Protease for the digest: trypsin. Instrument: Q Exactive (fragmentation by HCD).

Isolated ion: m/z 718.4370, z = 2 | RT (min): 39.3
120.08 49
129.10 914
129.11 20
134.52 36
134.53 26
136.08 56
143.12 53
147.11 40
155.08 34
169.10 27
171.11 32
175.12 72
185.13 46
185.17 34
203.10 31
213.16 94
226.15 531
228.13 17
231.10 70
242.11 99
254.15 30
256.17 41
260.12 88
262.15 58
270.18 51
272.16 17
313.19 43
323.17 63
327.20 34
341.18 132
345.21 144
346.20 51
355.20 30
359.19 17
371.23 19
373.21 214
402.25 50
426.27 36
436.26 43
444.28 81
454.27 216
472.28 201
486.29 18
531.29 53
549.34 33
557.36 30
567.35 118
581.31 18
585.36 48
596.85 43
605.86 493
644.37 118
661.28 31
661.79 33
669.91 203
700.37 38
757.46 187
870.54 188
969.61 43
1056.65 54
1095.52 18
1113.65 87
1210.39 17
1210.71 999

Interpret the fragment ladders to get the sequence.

Since the precursor at m/z 718.4370 has charge 2+, its neutral mass is 1434.859 Da.

y ladder (C-terminus first), start = water + proton (19.018):
y1 175.12: +156.10 = R
y3 402.25: +227.13 = a gap consistent with A + R, or L/I + N, or Q + V
y4 531.29: +129.04 = E
y5 644.37: +113.08 = L/I
y6 757.46: +113.09 = L/I
y7 870.54: +113.08 = L/I
y8 969.61: +99.07 = V
y9 1056.65: +87.04 = S
y10 1113.65: +57.00 = G
y11 1210.71: +97.06 = P
Step from the last y ion to MH+: 225.16 = a gap consistent with K + P

From these steps alone: [225.16]PGSVLLLE[227.13]R. I and L are not distinguished.

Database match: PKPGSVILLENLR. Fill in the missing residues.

225.16 = PK (calculated 225.148)
227.13 = NL (calculated 227.127)
Calculated mass 1434.856 Da; observed 1434.859 Da.

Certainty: secure
Annotated peaks: 155.08 int(PG), 175.12 y1, 185.17 int(VI-CO), 213.16 int(VI), 226.15 b2, 228.13 int(NL), 242.11 int(PGS), 341.18 int(PGSV), 402.25 y3, 454.27 int(PGSVI), 531.29 y4, 567.35 int(PGSVIL), 596.85 y11-H2O++, 605.86 y11++, 644.37 y5, 669.91 y12++, 757.46 y6, 870.54 y7, 969.61 y8, 1056.65 y9, 1113.65 y10, 1210.71 y11